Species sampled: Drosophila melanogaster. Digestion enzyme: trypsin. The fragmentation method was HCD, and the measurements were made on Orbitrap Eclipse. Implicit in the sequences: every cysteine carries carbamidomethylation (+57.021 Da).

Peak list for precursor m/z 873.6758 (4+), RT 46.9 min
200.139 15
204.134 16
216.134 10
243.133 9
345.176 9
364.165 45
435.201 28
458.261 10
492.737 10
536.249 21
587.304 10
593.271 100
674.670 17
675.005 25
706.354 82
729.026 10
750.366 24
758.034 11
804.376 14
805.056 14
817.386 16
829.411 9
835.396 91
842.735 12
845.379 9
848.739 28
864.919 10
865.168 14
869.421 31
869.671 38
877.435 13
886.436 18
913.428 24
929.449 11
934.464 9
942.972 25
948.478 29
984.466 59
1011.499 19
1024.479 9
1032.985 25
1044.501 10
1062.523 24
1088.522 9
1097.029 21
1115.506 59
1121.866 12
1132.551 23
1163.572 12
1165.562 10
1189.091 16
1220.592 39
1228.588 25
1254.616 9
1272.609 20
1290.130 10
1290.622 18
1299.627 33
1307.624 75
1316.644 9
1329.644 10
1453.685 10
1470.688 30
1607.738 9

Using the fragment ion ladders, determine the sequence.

Given a precursor m/z of 873.6758 and a charge of 4+, the neutral mass equals 3490.674 Da.

y ladder (C-terminus first), start = water + proton (19.018):
y2 204.134: +185.116 = perhaps G + K (order unknown)
y3 364.165: +160.031 = C(+57.02)
y4 435.201: +71.036 = A
y5 536.249: +101.048 = T
y6 593.271: +57.022 = G
y7 706.354: +113.083 = L/I
y8 835.396: +129.042 = E
y9 948.478: +113.082 = L/I
y10 1062.523: +114.045 = N
y11 1163.572: +101.049 = T
y12 1220.592: +57.020 = G
y13 1307.624: +87.032 = S
y14 1470.688: +163.064 = Y
y15 1607.738: +137.050 = H
From the end of the y ladder to the whole peptide (MH+): 1883.94 = unidentified residues

b-ion series, N-terminus onward, starting at 1.007 (a proton):
b2 216.134: +215.127 = perhaps K + S (order unknown)
b3 345.176: +129.042 = E
b4 458.261: +113.085 = L/I
b5 587.304: +129.043 = E
b6 750.366: +163.062 = Y
b7 913.428: +163.062 = Y
b8 984.466: +71.038 = A
b9 1115.506: +131.040 = M
b10 1228.588: +113.082 = L/I
b11 1299.627: +71.039 = A

From b 1299.627, y 1607.738 and the neutral mass: 585.32 = unidentified residues

Sequence with mass gaps: [215.127 Da]ELEYYAMLA[585.32 Da]HYSGTNLELGTAC[185.116 Da]. I and L are not distinguished.

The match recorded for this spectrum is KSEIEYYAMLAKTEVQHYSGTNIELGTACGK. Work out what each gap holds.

215.127 = KS (calculated 215.127)
585.32 = KTEVQ (calculated 585.312)
185.116 = GK (calculated 185.116)
The whole peptide comes to 3490.675 Da, against 3490.674 measured.

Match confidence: 0.99
Peak labels:
AK internal	200.139
y2	204.134
b2	216.134
EI internal	243.133
b3	345.176
y3	364.165
y4	435.201
b4	458.261
b8++	492.737
y5	536.249
b5	587.304
y6	593.271
b17+++	674.670
b17+++ isotope	675.005
y7	706.354
b18+++	729.026
b6	750.366
b19+++	758.034
y15++	804.376
y8-H2O	817.386
b14++	829.411
y8	835.396
b22+++	848.739
precursor-NH3++++	869.421
precursor-NH3++++ isotope	869.671
b23+++	886.436
b7	913.428
b24+++	929.449
b16-NH3++	934.464
b16++	942.972
y9	948.478
b8	984.466
b17++	1011.499
y19-NH3++	1024.479
y19++	1032.985
y10	1062.523
y20-NH3++	1088.522
y20++	1097.029
b9	1115.506
y30+++	1121.866
y21++	1132.551
y11	1163.572
y22++	1189.091
y12	1220.592
b10	1228.588
y23++	1254.616
b22++	1272.609
y24++	1290.130
y24++ isotope	1290.622
b11	1299.627
y13	1307.624
y14	1470.688
y15	1607.738